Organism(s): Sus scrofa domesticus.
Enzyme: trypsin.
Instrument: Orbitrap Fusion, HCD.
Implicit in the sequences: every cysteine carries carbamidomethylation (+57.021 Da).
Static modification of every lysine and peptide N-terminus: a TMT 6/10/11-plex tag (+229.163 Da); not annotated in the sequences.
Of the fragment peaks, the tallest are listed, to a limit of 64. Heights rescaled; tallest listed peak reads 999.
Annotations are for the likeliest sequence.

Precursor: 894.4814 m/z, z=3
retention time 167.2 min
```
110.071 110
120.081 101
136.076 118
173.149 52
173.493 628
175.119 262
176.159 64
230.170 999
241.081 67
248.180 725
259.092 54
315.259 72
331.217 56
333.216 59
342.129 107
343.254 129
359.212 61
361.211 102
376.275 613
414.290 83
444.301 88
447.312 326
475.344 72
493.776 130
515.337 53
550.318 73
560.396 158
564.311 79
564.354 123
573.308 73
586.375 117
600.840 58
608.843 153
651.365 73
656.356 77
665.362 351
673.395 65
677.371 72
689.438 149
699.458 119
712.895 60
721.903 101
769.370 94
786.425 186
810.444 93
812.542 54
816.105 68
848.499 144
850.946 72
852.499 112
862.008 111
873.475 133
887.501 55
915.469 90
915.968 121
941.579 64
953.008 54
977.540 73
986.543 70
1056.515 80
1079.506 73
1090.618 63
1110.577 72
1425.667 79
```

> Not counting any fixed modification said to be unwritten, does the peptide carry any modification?
No.

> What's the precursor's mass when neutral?
It comes to 2680.422 Da, via (m/z − 1.00728) × 3.

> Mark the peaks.
376.275 y1 +K
447.312 y2 +A
560.396 y3 +I
689.438 y4 +E
852.499 y5 +Y
1110.577 y7 +EE
986.543 b6
493.776 b6 2+
550.318 b7 2+ +I
600.840 b8 2+ +T
665.362 b9 2+ +E
721.903 b10 2+ +I
786.425 b11 2+ +E
850.946 b12 2+ +E
915.469 b13 2+ +E
656.356 b9-H2O 2+
712.895 b10-H2O 2+
136.076 immonium Y
230.170 cleaved tag
915.968 b13 2+ M+1

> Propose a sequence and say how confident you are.
QREITEITEIEEEYEIAK
Confidence: near certain, 99%

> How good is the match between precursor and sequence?
Computed m/z 894.4810, giving +0.4 ppm error.